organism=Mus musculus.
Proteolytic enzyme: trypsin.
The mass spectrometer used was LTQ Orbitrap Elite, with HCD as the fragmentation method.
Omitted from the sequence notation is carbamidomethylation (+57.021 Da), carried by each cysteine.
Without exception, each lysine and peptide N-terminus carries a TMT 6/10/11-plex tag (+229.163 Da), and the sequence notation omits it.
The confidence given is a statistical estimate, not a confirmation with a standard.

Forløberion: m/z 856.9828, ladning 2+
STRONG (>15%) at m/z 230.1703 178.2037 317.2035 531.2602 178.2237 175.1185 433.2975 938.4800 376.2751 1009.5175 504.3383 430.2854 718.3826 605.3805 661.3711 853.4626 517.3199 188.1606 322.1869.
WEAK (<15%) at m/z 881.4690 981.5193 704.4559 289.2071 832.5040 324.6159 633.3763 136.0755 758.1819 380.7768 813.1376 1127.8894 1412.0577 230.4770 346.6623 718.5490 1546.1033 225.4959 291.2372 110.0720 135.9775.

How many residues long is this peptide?
14 residues long.

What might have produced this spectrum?
SLSGSGYGAVTAGK
Probability correct: 0.99

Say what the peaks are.
imm(Y) (136.0755), tag ion (230.1703), a(1) (289.2071), b(1) (317.2035), y(1) (376.2751), b(2) (430.2854), y(2) (433.2975), y(3) (504.3383), b(3) (517.3199), y(4) (605.3805), a(5) (633.3763), b(5) (661.3711), y(5) (704.4559), b(6) (718.3826), y(7) (832.5040), a(7) (853.4626), b(7) (881.4690), b(8) (938.4800), a(9) (981.5193), b(9) (1009.5175)

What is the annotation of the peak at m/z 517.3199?
It is b(3) at m/z 517.3199: the first 3 residues (SLS), charge 1+.

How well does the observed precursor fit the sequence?
Error in ppm: 0.0 (calculated m/z 856.9828).

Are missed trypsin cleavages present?
None present.

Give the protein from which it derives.
Smoothelin-like protein 2 (Smtnl2, Q8CI12), residues 248 to 261.